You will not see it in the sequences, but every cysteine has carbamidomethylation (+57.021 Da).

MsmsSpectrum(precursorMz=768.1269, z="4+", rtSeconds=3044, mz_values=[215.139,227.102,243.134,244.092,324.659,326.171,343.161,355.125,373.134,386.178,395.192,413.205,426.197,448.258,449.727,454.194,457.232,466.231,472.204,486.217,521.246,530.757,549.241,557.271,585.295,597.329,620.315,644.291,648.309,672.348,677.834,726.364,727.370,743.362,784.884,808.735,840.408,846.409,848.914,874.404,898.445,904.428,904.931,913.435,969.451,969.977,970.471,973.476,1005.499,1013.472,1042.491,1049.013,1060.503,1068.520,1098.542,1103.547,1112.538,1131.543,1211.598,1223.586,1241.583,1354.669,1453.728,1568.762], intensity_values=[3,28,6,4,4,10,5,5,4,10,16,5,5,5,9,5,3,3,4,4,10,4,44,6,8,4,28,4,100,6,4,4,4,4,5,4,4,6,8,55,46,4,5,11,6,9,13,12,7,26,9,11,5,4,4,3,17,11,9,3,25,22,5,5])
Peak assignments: none
Hits: no confident match
Neutral mass: 3068.478 Da

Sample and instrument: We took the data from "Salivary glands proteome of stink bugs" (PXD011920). Experimental condition: material: salivary glands (mature females); extract: soluble protein, trypsin digest. Peptides were generated by digestion with trypsin. What were the spectra measured on? Q Exactive Plus.